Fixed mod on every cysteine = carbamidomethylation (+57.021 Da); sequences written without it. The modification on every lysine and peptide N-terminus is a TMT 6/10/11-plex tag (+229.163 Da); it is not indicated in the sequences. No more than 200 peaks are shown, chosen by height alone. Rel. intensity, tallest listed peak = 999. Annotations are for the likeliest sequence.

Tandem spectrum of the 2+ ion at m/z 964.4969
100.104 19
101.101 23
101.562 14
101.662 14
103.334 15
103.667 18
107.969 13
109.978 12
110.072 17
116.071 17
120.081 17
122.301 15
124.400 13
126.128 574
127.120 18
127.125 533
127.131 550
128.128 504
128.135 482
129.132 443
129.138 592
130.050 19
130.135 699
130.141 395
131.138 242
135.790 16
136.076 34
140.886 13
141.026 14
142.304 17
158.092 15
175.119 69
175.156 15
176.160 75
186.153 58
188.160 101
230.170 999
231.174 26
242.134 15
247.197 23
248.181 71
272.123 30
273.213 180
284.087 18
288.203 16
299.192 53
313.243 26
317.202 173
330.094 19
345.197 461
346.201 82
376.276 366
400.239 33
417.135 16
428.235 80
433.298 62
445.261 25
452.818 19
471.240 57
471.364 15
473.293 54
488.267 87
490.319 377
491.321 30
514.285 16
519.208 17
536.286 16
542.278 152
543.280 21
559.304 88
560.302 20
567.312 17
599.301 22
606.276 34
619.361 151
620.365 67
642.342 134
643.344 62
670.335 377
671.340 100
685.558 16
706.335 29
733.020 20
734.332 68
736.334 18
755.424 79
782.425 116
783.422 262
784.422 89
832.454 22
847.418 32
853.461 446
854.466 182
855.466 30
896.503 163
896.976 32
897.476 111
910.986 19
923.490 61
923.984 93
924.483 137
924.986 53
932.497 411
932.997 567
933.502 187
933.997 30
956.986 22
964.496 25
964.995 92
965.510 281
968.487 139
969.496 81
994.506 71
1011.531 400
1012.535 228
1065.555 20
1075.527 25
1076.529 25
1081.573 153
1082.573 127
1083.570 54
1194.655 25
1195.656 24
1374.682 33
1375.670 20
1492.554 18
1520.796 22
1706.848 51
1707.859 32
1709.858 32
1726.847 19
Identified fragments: 376.28 = y1 +K, 490.32 = y2 +N, 619.36 = y3 +E, 782.43 = y4 +Y, 853.46 = y5 +A, 968.49 = y6 +D, 1081.57 = y7 +L, 1194.66 = y8 +I, 345.20 = b1 +D, 606.28 = b3 +M(+15.99)N, 734.33 = b4 +Q, 847.42 = b5 +I, 1075.53 = b7 +LD, 473.29 = y2-NH3, 428.24 = b2-CH4SO, 542.28 = b3-CH4SO, 670.34 = b4-CH4SO, 783.42 = b5-CH4SO, 896.50 = b6-CH4SO, 1011.53 = b7-CH4SO, 1082.57 = b8-CH4SO, 1374.68 = b10-CH4SO, 317.20 = a1, 706.34 = a4, 932.50 = p-CH4SO^2+, 964.50 = p^2+, 136.08 = imm(Y), 230.17 = tag ion, 126.13 = tag reporter, 127.12 = tag reporter, 127.13 = tag reporter, 127.13 = tag reporter, 128.13 = tag reporter, 128.14 = tag reporter, 129.13 = tag reporter, 129.14 = tag reporter, 130.14 = tag reporter, 130.14 = tag reporter, 131.14 = tag reporter, 231.17 = tag ion isotope, 346.20 = b1 isotope, 491.32 = y2 isotope, 543.28 = b3-CH4SO isotope, 620.37 = y3 isotope, 671.34 = b4-CH4SO isotope, 784.42 = b5-CH4SO isotope, 854.47 = y5 isotope, 855.47 = y5 2nd isotope, 933.00 = p-CH4SO^2+ isotope, 933.50 = p-CH4SO^2+ 2nd isotope, 934.00 = p-CH4SO^2+ 3rd isotope, 969.50 = y6 isotope, 1012.54 = b7-CH4SO isotope, 1076.53 = b7 isotope, 1083.57 = b8-CH4SO isotope, 1195.66 = y8 isotope
Shortlist:
#1 DM(+15.99)NQILDAYENK (99%)
Elemental formula: C77[13C]8H136N18[15N]2O28S
Cleavages seen: 10 of 11
Organism: Mus musculus

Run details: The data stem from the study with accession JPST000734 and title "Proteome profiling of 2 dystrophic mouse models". Species sampled: Mus musculus. Experimental condition: strain: C57BL/6 background; material: tibialis anterior muscle; health: mixed: healthy and Duchenne muscular dystrophy models; time: 80 weeks of age; multiplexed genotypes: wild type, mdx, mdx52 (3 mice each); fraction: IEF fraction 15. The digest was prepared with trypsin. The measurements used Q Exactive as the mass spectrometer and HCD for fragmentation.